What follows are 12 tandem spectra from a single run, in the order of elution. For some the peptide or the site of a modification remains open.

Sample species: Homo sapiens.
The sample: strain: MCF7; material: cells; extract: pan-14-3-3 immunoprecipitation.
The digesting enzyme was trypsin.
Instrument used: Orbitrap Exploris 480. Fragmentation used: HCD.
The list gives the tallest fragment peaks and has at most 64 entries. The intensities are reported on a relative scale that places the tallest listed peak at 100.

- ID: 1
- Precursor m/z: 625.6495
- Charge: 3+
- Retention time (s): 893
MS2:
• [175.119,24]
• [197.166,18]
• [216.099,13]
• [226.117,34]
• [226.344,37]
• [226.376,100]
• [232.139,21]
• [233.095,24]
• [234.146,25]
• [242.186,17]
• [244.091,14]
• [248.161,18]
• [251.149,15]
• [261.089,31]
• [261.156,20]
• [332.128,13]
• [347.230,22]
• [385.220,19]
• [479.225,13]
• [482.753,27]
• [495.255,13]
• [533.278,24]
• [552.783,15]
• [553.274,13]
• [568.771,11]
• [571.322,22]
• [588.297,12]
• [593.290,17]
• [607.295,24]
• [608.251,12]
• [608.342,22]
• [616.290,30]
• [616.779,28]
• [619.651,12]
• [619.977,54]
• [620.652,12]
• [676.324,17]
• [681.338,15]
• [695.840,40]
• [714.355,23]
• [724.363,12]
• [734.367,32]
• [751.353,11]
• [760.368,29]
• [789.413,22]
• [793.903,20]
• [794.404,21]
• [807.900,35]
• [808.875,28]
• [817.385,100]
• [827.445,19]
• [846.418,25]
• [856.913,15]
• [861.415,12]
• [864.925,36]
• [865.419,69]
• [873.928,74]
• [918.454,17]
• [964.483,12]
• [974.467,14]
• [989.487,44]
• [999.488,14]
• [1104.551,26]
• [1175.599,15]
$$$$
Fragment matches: 261.156: y2; 1104.551: y9; 552.783: y9^2+; 1175.599: y10; 588.297: y10^2+; 695.840: y12^2+; 760.368: y13^2+; 817.385: y14^2+; 873.928: y15^2+; 242.186: b2; 734.367: b13^2+; 807.900: b14^2+; 864.925: b15^2+; 989.487: y8-18; 751.353: y13-18^2+; 808.875: y14-17^2+; 865.419: y15-17^2+; 619.651: precursor-18^3+; 619.977: precursor-17^3+; 216.099: int(SQ)
Top candidate: KLNESQAPK[+57.0215]ADNNFNK (0.70); else something unlisted (0.30)

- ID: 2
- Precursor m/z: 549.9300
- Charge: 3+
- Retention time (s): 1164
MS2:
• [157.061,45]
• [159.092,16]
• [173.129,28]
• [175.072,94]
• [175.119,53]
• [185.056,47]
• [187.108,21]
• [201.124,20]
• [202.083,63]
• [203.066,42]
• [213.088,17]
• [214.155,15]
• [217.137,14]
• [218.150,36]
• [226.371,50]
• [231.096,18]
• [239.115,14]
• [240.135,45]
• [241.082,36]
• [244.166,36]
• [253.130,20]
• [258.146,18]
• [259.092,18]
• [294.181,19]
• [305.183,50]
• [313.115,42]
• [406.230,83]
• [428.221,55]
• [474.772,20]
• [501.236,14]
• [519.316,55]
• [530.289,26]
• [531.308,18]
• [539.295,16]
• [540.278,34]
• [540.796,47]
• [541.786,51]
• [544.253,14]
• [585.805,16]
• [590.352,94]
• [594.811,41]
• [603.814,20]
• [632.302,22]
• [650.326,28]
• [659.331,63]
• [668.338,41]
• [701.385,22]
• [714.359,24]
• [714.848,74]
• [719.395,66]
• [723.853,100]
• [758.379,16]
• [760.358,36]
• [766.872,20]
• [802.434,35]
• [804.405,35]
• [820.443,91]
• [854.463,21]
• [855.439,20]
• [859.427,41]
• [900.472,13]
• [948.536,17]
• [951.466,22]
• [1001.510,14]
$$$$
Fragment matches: 218.150: y2; 305.183: y3; 406.230: y4; 519.316: y5; 590.352: y6; 719.395: y7; 820.443: y8; 948.536: y9; 474.772: y9^2+; 539.295: y10^2+; 603.814: y11^2+; 659.331: y12^2+; 766.872: y14^2+; 203.066: b2; 201.124: y2-17; 701.385: y7-18; 802.434: y8-18; 530.289: y10-18^2+; 594.811: y11-18^2+; 650.326: y12-18^2+; 714.359: y13-18^2+; 714.848: y13-17^2+; 185.056: b2-18; 313.115: b3-18; 175.072: a2; 544.253: precursor-17^3+; 213.088: int(E[-18.0106]E-28); 231.096: int(TE); 240.135: int(EK-18); 241.082: int(E[-18.0106]E); 258.146: int(EK); 259.092: int(EE)
Top candidate: DSQE[-18.0106]EEKTEALTSAK (0.30); else DSQEE[-18.0106]EKTEALTSAK (0.25); else DSQEEE[-18.0106]KTEALTSAK (0.25); else DS[-18.0106]QEEEKTEALTSAK (0.05)

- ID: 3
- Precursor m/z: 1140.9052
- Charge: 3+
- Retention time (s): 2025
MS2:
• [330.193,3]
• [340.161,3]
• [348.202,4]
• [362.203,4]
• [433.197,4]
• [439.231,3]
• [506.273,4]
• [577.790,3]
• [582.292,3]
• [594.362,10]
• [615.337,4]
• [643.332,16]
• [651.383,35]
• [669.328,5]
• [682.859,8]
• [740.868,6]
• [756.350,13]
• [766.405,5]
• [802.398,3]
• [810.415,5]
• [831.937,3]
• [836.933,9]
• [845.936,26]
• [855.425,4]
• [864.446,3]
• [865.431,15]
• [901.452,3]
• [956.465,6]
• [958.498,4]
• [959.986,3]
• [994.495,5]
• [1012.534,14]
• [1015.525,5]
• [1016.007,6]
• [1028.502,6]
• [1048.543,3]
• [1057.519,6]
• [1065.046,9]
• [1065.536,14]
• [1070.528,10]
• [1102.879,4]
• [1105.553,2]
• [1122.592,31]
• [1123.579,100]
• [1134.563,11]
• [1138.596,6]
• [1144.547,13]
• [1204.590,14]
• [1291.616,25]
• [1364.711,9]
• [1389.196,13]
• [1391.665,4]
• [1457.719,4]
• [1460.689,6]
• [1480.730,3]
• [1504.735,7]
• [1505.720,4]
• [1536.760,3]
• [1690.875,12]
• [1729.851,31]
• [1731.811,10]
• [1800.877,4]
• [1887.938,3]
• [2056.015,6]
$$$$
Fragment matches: 362.203: y3; 582.292: y5; 669.328: y6; 756.350: y7; 855.425: y8; 956.465: y9; 1057.519: y10; 1144.547: y11; 1291.616: y12; 1504.735: y14; 1729.851: y16; 865.431: y16^2+; 1800.877: y17; 1887.938: y18; 2056.015: y20; 1028.502: y20^2+; 1204.590: y24^2+; 1389.196: y28^2+; 1457.719: y29^2+; 1536.760: y31^2+; 1070.528: y32^3+; 1102.879: y33^3+; 348.202: b3; 506.273: b5; 643.332: b6; 1012.534: b10; 1364.711: b14; 682.859: b14^2+; 810.415: b17^2+; 1690.875: b18; 845.936: b18^2+; 958.498: b20^2+; 1015.525: b21^2+; 1065.046: b22^2+; 1138.596: b23^2+; 330.193: b3-18; 836.933: b18-18^2+; 615.337: a6; 1134.563: precursor-18^3+; 340.161: int(PQN); 433.197: int(HSAH); 439.231: int(PQNV)
Top candidate: LPHSAHPSGKPPSAPASAPQNVFSTTVSSGYNTK isolated at M+1 (0.99)

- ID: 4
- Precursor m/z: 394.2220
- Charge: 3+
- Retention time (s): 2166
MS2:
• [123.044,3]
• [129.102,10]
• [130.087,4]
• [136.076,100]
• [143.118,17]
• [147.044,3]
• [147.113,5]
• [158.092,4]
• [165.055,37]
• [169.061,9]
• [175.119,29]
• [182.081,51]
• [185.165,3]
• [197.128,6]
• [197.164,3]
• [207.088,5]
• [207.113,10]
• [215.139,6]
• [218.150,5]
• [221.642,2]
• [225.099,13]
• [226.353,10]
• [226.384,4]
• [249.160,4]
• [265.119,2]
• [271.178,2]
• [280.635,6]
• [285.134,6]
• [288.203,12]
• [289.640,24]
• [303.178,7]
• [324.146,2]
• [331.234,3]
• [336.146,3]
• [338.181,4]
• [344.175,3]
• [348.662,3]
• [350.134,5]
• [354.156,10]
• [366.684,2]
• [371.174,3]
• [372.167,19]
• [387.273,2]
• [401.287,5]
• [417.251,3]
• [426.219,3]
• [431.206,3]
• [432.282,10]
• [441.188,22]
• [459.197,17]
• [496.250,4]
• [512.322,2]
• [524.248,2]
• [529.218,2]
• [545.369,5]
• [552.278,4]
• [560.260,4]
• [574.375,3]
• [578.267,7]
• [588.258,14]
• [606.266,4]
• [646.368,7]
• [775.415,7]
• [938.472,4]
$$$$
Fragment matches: 175.119: y1; 288.203: y2; 401.287: y3; 225.099: b2; 338.181: b3; 552.278: b5; 158.092: y1-17; 271.178: y2-17; 512.322: y4-18; 207.088: b2-18
Top candidate: SHLVDPEILR isolated at M+2 (0.85); else something unlisted (0.15)

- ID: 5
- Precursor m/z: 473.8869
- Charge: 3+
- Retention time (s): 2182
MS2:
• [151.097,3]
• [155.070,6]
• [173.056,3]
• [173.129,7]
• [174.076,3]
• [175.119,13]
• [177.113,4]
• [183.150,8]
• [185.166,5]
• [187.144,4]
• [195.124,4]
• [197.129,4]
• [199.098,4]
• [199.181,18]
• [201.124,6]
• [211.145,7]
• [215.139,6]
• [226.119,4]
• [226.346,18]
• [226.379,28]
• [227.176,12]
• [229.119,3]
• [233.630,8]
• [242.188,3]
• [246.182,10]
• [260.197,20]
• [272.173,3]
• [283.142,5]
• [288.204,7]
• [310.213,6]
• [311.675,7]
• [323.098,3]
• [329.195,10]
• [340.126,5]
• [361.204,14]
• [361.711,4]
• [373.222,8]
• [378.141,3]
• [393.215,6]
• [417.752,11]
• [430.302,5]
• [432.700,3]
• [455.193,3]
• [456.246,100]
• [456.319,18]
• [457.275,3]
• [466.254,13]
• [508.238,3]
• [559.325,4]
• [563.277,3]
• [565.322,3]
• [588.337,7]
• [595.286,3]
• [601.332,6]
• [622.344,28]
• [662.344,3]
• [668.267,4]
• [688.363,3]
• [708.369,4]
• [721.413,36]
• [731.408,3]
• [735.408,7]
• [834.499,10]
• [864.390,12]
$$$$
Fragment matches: 175.119: y1; 508.238: y4; 668.267: y5; 864.390: y7; 432.700: y7^2+; 283.142: a2
Top candidate: YFDKPVC[+57.0215]MMAR isolated at M+2 (0.45); else something unlisted (0.55)

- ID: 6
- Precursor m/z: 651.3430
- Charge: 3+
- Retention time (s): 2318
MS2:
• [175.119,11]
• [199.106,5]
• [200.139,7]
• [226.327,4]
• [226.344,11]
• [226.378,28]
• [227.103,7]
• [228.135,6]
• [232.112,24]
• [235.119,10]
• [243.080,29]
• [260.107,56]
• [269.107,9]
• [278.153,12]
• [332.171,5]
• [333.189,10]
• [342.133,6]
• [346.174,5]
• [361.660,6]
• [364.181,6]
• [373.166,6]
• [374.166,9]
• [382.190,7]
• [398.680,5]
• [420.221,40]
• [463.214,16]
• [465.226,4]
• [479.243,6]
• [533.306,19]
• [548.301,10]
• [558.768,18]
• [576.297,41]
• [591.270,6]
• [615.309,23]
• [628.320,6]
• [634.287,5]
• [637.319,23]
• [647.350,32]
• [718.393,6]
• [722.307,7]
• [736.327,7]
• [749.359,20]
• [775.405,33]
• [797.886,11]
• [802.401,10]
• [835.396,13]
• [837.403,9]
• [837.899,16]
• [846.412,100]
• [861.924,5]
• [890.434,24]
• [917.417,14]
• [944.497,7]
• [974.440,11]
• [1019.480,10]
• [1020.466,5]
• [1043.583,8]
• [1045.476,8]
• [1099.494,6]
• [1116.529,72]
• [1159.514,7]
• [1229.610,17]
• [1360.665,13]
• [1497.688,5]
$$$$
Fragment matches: -
Top candidate: no reliable match

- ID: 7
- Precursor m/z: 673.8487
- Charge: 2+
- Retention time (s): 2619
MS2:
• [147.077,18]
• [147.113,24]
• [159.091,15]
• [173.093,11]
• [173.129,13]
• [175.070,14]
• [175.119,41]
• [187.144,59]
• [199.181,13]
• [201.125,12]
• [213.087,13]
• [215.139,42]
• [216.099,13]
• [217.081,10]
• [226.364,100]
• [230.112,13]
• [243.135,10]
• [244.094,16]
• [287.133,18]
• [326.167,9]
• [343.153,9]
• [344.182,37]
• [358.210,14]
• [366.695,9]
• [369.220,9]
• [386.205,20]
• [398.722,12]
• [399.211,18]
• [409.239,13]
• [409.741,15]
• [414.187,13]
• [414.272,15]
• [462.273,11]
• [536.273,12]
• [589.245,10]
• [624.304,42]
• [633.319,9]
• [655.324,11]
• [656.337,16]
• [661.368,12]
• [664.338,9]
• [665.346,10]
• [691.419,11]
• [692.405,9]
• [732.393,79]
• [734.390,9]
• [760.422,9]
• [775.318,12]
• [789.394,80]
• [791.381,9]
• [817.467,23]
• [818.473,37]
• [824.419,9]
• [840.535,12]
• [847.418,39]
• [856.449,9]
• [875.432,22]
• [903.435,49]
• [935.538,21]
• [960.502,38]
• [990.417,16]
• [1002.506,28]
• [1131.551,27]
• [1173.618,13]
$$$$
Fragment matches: 175.119: y1; 789.394: y7; 903.435: y8; 1002.506: y9; 1131.551: y10; 215.139: b2; 344.182: b3; 386.205: y3-17; 187.144: a2; 664.338: precursor-18^2+
Top candidate: TLEVNPMTGEVR isolated at M+1 (0.80); else something unlisted (0.20)

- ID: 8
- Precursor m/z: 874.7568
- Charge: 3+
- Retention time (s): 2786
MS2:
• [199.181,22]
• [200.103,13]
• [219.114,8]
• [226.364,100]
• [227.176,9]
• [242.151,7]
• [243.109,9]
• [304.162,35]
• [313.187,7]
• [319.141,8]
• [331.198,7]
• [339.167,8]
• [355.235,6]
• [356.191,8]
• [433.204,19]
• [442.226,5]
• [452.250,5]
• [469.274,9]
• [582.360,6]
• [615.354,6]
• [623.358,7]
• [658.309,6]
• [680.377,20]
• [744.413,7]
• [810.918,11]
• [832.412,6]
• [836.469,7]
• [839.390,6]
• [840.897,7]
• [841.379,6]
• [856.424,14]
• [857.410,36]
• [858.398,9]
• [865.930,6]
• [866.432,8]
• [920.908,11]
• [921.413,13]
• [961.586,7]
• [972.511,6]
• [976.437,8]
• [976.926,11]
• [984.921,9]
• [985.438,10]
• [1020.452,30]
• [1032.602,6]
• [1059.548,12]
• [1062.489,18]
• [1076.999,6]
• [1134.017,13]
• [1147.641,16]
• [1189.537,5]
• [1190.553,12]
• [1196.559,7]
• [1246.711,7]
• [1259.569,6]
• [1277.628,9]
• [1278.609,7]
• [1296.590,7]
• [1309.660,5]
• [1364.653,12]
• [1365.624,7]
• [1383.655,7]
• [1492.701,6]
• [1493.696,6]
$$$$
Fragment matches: 331.198: y3; 615.354: y5; 744.413: y6; 972.511: y8; 1059.548: y9; 1277.628: y11; 1364.653: y12; 1492.701: y13; 840.897: y15^2+; 920.908: y16^2+; 984.921: y17^2+; 1020.452: y18^2+; 1076.999: y19^2+; 1134.017: y20^2+; 227.176: b2; 355.235: b3; 469.274: b4; 582.360: b5; 313.187: y3-18; 856.424: y7-17; 976.437: y17-17^2+; 1189.537: y21-17^2+; 452.250: b4-17; 199.181: a2; 356.191: int(LQN); 921.413: y16^2+ isotope; 1493.696: y13 isotope
Top candidate: LLQNLAQC[+57.0215]GMQSSMSVEEQRPSK isolated at M+1 (0.99)

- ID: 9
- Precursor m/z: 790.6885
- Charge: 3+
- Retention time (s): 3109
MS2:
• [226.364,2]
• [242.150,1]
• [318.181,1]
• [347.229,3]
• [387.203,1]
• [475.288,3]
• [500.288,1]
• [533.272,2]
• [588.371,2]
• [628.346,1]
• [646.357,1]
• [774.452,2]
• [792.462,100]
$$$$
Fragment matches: -
Top candidate: no reliable match

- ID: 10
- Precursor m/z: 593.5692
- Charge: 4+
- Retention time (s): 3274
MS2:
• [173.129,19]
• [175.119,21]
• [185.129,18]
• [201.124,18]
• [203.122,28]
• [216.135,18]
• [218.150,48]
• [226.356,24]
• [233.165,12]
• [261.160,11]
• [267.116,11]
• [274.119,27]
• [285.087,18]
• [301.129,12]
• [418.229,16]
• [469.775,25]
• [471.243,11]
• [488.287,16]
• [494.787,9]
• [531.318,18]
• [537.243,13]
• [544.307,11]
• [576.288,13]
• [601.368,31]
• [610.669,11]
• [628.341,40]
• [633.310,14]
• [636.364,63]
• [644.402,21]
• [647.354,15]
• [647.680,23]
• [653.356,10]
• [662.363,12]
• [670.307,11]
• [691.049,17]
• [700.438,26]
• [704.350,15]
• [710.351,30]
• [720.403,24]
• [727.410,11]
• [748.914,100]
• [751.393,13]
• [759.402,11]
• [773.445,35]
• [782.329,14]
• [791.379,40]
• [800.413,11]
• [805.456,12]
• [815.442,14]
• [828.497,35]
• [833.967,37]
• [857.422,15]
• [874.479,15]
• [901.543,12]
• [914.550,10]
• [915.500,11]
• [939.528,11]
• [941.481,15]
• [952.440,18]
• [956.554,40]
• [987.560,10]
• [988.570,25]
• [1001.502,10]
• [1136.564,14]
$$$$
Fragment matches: -
Top candidate: not identified

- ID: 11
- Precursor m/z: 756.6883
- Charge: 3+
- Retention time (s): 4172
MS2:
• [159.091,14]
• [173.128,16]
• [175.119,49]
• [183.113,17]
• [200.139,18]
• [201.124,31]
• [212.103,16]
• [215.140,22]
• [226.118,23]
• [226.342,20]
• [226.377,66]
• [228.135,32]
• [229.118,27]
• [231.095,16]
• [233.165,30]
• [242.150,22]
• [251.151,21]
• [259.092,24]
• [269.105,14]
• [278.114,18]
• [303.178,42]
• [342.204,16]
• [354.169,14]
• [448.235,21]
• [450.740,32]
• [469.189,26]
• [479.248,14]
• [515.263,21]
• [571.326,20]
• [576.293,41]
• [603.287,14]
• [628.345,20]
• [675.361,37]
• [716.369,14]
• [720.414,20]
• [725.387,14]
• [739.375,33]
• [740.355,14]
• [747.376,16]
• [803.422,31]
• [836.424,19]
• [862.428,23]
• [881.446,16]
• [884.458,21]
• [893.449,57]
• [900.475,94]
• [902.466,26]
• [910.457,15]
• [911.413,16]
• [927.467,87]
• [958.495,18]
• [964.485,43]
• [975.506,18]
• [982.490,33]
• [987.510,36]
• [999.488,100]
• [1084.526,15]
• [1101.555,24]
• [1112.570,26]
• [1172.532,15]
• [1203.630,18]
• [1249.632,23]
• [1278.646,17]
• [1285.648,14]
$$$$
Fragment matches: 175.119: y1; 448.235: y3; 576.293: y4; 675.361: y5; 803.422: y6; 900.475: y7; 450.740: y7^2+; 987.510: y8; 1101.555: y9; 259.092: b2; 1084.526: y9-17; 354.169: b3-18; 469.189: b4-18; 231.095: a2; 342.204: int(LDL)
Top candidate: EELDLLEC[+57.0215]YNSPQVQC[+57.0215]LR isolated at M+2 (0.99)

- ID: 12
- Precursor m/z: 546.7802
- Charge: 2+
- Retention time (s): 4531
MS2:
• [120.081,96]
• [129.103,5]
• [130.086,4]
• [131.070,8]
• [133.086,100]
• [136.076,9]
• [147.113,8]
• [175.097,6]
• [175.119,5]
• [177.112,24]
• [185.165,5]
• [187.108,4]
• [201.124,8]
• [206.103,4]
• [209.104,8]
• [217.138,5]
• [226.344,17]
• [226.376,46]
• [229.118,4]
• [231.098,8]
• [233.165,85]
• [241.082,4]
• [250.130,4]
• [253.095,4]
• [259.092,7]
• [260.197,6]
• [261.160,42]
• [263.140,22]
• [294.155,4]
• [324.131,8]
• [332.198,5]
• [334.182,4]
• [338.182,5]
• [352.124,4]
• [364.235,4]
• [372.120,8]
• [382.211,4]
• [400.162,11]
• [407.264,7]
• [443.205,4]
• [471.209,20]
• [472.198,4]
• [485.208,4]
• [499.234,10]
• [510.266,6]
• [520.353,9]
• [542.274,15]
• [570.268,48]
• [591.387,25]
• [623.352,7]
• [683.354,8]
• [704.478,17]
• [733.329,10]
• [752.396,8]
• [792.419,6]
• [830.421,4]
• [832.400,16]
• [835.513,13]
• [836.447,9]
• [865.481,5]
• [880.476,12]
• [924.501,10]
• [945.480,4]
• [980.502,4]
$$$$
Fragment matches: 263.140: y2; 733.329: y6; 832.400: y7; 945.480: y8; 261.160: b2; 830.421: b7; 233.165: a2; 324.131: int(DHA); 400.162: int(FDH); 499.234: int(VFDH); 120.081: imm. F
Top candidate: FLVFDHAPF (0.80); else something unlisted (0.20)